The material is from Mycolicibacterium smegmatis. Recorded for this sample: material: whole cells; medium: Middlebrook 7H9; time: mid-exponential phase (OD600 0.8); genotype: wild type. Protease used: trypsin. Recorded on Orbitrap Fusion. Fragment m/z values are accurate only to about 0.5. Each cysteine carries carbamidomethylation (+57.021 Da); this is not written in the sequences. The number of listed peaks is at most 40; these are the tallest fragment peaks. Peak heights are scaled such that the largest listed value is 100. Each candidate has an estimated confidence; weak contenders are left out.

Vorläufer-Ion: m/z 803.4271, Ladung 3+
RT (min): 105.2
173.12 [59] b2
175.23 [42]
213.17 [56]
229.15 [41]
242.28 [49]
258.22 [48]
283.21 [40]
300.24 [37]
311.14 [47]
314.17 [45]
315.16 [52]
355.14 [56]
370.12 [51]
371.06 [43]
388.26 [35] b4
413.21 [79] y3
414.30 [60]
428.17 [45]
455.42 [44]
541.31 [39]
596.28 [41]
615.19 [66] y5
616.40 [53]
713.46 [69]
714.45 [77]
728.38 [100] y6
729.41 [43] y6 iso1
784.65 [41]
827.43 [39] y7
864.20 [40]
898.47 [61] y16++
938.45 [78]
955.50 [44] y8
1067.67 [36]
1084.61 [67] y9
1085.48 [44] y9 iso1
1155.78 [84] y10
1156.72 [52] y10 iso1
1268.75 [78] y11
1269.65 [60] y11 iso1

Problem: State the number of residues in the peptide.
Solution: The peptide is 22 residues long.

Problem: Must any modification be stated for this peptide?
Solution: Nope.

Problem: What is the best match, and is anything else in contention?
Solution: ATQSLLQADLVLAEQVISDHEK (prob. 0.99)